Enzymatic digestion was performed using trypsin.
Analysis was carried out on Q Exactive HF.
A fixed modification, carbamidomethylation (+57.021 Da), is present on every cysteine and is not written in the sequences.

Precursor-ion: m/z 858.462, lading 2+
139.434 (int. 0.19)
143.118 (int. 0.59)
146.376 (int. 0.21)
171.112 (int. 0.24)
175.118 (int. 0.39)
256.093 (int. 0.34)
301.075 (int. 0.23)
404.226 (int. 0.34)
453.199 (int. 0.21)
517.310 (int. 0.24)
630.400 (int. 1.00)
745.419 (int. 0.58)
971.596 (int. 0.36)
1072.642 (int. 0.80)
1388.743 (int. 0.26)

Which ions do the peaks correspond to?
175.118 is y1 +R | 404.226 is y3 +TQ | 517.310 is y4 +I | 630.400 is y5 +I | 745.419 is y6 +D | 971.596 is y8 +II | 1072.642 is y9 +T | 171.112 is b2 +GI | 143.118 is a2

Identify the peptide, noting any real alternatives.
GIGTDEATIIDIITQR [almost certain]

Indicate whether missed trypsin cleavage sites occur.
No site was missed.